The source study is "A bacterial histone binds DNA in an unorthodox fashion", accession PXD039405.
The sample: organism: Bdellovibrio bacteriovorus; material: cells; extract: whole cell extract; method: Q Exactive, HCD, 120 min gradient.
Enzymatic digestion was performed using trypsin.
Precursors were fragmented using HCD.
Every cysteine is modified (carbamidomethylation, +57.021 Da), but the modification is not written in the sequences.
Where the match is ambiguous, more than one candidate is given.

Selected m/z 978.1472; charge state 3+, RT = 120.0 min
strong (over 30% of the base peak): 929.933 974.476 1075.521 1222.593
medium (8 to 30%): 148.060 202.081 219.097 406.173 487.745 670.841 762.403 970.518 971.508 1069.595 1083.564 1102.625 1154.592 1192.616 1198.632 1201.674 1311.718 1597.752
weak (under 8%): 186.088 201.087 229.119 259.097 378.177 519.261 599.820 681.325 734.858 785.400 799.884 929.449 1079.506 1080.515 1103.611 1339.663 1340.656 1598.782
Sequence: NSGFIASHVGLAGGAEEIFTPDANTTVEK, probability 80%; or NSGFIASHVGLAGGAEEIFTPEGNTTVEK, probability 10%
The fragments do not clearly separate these candidates.
Observed mass: 2931.420 Da
Peaks accounted for (first sequence): 762.403 -> y(7), 974.476 -> y(9) +PD, 487.745 -> y(9)^2, 1075.521 -> y(10) +T, 1222.593 -> y(11) +F, 202.081 -> b(2) +NS, 406.173 -> b(4) +GF, 519.261 -> b(5) +I, 1083.564 -> b(11), 1154.592 -> b(12) +A, 1339.663 -> b(15) +GGA, 734.858 -> b(16)^2 +E, 1597.752 -> b(17) +E, 929.449 -> b(19)^2 +IF, 378.177 -> a(4), 186.088 -> internal-AN, 201.087 -> internal-AE, 229.119 -> internal-VE, 1340.656 -> b(15) 13C